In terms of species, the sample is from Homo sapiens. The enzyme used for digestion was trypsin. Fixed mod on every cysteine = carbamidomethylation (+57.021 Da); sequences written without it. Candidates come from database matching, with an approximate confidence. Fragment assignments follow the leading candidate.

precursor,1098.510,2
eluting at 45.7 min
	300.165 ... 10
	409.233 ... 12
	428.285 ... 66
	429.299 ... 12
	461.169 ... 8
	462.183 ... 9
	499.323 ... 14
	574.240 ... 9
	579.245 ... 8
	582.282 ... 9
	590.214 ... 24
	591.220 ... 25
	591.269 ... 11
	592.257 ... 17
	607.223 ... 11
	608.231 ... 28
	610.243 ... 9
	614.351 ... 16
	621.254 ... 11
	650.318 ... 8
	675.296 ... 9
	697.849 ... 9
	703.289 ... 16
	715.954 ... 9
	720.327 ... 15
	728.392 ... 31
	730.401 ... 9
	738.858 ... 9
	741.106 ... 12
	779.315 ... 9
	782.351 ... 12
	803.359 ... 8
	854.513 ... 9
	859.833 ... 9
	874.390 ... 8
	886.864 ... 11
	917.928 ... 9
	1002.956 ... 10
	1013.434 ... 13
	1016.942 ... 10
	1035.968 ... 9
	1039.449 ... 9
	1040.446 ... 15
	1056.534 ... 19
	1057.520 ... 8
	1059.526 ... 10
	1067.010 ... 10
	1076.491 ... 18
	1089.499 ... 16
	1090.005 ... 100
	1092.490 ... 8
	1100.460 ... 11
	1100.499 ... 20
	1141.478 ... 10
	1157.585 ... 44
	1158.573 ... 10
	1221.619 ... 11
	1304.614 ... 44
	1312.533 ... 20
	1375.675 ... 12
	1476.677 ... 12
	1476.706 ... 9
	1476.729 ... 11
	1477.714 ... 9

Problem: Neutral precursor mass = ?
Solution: It comes to 2195.005 Da, via (m/z − 1.00728) × 2.

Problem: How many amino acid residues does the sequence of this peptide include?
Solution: The peptide has 21 residues.

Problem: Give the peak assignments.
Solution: precursor-NH3²⁺ = 1090.005 | y4 = 428.285 | y12 = 1157.585 | y13 = 1304.614 | y7 = 728.392 | b5-NH3 = 590.214 | b12 = 1312.533 | y11 = 1056.534 | b10-CH4SO = 1076.491 | y6 = 614.351 | b6-NH3 = 703.289 | precursor-H2O²⁺ = 1089.499 | b6 = 720.327 | y5 = 499.323 | y14 = 1375.675 | y15²⁺ = 738.858 | y15 M+1 = 1477.714 | b9 = 1039.449 | y15 = 1476.706 | b4-NH3 = 461.169 | b7-H2O = 803.359 | b8-H2O = 874.390

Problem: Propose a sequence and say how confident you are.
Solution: QSFDEITAM[Oxidation]TGDGVNDAPALK
Reliability: almost certain, 99%
Next best: none

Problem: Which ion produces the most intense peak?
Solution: The ion at m/z 1090.005 is precursor-NH3²⁺, corresponding to the whole peptide after loss of ammonia.

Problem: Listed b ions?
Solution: b6, b9 and b12.

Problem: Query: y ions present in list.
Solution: y4, y5, y6, y7, y11, y12, y13, y14 and y15.

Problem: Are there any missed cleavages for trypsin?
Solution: No.